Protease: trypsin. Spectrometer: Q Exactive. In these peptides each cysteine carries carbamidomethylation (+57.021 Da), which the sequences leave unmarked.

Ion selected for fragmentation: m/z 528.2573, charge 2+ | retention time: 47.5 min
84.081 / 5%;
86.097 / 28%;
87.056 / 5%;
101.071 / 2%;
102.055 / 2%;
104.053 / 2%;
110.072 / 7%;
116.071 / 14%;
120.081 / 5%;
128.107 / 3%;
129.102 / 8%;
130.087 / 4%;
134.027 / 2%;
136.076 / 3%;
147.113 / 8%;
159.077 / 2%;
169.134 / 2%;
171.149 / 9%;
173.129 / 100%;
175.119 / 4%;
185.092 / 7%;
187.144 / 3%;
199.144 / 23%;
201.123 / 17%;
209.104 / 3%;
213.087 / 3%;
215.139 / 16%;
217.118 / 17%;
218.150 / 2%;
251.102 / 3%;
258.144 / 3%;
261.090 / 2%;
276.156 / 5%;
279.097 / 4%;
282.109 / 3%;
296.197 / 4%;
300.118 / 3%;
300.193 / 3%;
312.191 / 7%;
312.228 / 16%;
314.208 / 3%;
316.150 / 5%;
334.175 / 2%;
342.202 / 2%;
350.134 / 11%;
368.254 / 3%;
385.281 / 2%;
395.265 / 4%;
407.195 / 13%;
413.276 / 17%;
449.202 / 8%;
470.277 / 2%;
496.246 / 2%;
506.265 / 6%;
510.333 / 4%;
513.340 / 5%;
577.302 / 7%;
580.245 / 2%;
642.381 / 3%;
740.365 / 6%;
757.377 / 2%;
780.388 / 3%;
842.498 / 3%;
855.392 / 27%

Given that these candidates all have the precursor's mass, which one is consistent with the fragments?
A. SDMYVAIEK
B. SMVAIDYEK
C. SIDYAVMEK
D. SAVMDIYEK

C, SIDYAVMEK. Matching b and y ions: 2 for A, 2 for B, 9 for C and 4 for D.

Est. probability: 99%
Peak identities:
147.113,y1
276.156,y2
407.195,y3
506.265,y4
577.302,y5
740.365,y6
855.392,y7
201.123,b2
316.150,b3
129.102,y1-H2O
130.087,y1-NH3
258.144,y2-H2O
173.129,a2
251.102,DY-CO internal
261.090,ME internal
279.097,DY internal
334.175,YAV internal
350.134,DYA internal
449.202,DYAV internal
84.081,imm K-NH3
86.097,imm L/I
102.055,imm E
104.053,imm M
136.076,imm Y